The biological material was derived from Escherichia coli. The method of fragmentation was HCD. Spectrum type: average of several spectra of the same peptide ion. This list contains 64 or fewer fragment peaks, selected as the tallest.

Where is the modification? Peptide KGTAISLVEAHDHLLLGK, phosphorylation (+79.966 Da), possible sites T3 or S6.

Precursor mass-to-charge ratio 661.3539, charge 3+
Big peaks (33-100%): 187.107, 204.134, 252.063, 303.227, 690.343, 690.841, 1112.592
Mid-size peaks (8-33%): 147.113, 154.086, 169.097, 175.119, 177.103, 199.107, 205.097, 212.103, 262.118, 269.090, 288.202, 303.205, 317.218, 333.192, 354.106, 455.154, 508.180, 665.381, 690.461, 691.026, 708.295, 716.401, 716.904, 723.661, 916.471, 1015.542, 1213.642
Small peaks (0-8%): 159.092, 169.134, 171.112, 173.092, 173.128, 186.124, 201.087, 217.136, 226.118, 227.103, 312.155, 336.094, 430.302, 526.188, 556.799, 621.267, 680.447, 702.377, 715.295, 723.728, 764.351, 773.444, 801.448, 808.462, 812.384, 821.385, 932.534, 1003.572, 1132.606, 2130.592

Checked against y13++ at 716.401 and y15++ at 808.462: T3 fits, no fit for S6. Modification site T3, peptide KGT[Phospho]AISLVEAHDHLLLGK.

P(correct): 95%
Fragment annotation: 147.113 y1 | 169.097 b2-NH3 | 186.124 b2 | 187.107 y2-NH3 | 204.134 y2 | 317.218 y3 | 430.302 y4 | 621.267 b6-NH3 | 680.447 y6 | 716.401 y13++ | 716.904 y13++ M+1 | 808.462 y15++ | 932.534 y8 | 1003.572 y9 | 1132.606 y10